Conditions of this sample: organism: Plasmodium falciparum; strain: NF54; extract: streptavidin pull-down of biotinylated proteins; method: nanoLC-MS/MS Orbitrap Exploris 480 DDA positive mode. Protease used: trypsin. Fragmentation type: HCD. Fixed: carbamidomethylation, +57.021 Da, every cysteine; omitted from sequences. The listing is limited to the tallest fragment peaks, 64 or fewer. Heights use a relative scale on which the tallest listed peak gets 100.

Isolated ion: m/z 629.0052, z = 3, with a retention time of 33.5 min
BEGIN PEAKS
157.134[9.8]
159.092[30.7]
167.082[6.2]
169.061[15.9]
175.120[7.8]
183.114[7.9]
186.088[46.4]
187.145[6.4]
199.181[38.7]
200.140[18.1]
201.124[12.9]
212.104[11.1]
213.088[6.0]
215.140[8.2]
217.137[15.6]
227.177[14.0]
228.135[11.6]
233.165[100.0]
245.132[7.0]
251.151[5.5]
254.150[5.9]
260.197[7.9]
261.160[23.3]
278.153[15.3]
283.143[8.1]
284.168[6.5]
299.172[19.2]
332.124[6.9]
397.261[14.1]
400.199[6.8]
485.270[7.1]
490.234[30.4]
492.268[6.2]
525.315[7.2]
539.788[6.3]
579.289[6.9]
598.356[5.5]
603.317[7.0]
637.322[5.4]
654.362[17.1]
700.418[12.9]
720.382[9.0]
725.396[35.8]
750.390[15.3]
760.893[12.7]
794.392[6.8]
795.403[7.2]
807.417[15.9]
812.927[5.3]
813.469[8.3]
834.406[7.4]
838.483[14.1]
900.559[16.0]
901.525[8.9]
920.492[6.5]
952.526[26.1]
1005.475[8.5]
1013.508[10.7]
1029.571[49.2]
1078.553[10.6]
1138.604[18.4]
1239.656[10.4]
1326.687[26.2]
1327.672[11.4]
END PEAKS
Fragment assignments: y2 +LK 260.197, y3 +H 397.261, y4 +Q 525.315, y5 +E 654.362, y6 +A 725.396, y7 +L 838.483, y8 +N 952.526, y9 +W 1138.604, y10 +T 1239.656, y11 +S 1326.687, y12 2+ +I 720.382, y14 2+ +GQ 812.927, b2 +FI 261.160, a2 233.165, int IGQ 299.172, W immonium 159.092
Proposed sequence: FIGQISTWNLAEQHLK (confident, 99%)
Modifications: none | Error: +2.3 ppm | Matched intensity: 39% | Backbone bonds with an ion: 12 of 15 | Observed mass: 1883.994 Da
Probable second peptide in the scan: KVADALTNAVAHVDDM[Oxidation]PNALSALSDLHAHK (5+, m/z 628.92): b5 485.270, y4 492.268, b6 598.356, y7 807.417, y8 920.492